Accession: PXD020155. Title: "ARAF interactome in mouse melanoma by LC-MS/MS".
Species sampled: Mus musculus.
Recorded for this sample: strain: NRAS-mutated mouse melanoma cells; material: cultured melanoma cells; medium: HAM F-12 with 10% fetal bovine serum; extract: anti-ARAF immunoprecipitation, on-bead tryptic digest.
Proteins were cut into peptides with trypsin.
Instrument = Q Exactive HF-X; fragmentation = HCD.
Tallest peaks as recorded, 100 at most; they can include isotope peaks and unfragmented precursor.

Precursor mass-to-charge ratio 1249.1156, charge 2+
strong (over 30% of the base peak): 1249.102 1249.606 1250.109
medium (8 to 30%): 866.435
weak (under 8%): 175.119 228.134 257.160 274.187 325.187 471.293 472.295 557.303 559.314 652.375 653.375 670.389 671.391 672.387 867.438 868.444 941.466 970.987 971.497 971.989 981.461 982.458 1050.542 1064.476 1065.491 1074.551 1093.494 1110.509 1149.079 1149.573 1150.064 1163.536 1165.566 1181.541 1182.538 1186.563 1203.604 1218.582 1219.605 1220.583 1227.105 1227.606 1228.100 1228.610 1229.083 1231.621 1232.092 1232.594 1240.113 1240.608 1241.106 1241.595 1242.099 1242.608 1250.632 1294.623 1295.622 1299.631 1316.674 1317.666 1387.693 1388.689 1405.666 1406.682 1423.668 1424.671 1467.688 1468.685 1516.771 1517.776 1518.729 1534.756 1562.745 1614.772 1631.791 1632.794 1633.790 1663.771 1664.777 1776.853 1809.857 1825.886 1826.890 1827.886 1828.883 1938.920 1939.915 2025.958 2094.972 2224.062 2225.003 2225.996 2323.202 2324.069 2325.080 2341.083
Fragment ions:
175.12 → y1 +R
274.19 → y2 +V
559.31 → y5 +GVE
866.44 → y8 +GYS
981.46 → y9 +D
1110.51 → y10 +E
1181.54 → y11 +A
1294.62 → y12 +L
1423.67 → y13 +E
970.99 → y17++
1149.08 → y20++ +LNE
1074.55 → b9
1203.60 → b10 +E
1316.67 → b11 +L
1387.69 → b12 +A
1516.77 → b13 +E
1631.79 → b14 +D
1938.92 → b17 +GYS
2094.97 → b19 +GV
2224.06 → b20 +E
257.16 → y2-NH3
1093.49 → y10-NH3
1163.54 → y11-H2O
1405.67 → y13-H2O
1562.75 → y14-NH3
1663.77 → y15-NH3
1776.85 → y16-NH3
1186.56 → b10-NH3
1299.63 → b11-NH3
1614.77 → b14-NH3
1240.11 → parent-H2O++
228.13 → int(LN)
867.44 → y8 isotope
868.44 → y8 2nd isotope
971.50 → y17++ isotope
982.46 → y9 isotope
1149.57 → y20++ isotope
1182.54 → y11 isotope
1240.61 → parent-H2O++ isotope
1241.11 → parent-H2O++ 2nd isotope
1295.62 → y12 isotope
1317.67 → b11 isotope
1388.69 → b12 isotope
1424.67 → y13 isotope
1517.78 → b13 isotope
1632.79 → b14 isotope
1633.79 → b14 2nd isotope
1664.78 → y15-NH3 isotope
1939.92 → b17 isotope
Best match: AELNEFLTRELAEDGYSGVEVR (99%)
PTMs: none; Matched intensity: 20%; Backbone bonds with an ion: 12 of 21; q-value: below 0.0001; Protein match: Small ribosomal subunit protein uS3 (Rps3, P62908); Position in protein: 19-40; Neutral mass: 2496.217 Da; Order taken from the database: A1-E2, L3-E5, F6-R9, G15-S17, G18-V19